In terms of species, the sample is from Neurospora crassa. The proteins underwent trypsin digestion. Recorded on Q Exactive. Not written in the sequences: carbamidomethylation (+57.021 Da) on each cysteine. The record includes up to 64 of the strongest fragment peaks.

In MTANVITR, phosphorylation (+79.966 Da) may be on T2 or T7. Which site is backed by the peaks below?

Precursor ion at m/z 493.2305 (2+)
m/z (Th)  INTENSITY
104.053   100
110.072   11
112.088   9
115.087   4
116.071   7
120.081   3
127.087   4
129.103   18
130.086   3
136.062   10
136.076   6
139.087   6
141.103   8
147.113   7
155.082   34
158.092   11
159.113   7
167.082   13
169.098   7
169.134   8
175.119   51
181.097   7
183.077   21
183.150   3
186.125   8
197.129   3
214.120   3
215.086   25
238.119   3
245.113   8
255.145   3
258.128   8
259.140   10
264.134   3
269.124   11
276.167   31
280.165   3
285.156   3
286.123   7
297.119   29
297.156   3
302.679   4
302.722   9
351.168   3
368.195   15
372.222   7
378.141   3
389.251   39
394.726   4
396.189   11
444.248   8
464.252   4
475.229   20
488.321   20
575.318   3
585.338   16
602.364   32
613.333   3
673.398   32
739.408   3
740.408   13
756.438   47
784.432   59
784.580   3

The ion evidence from y_3 at 389.251, y_5 at 602.364 and y_6 at 673.398 matches a modified T2 and not a modification on T7. Site: T2. Peptide: MT[Phospho]ANVITR.

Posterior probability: 0.99
Fragment matches:
ion	m/z
imm M	104.053
imm R-NH3	112.088
y_1-NH3	158.092
y_1	175.119
internal NV-CO	186.125
internal NV	214.120
b_2-H3PO4	215.086
y_2-NH3	259.140
y_2	276.167
internal ANV	285.156
b_3-H3PO4	286.123
y_3-NH3	372.222
y_3	389.251
y_4	488.321
y_5-NH3	585.338
y_5	602.364
y_6	673.398
y_7-H3PO4	756.438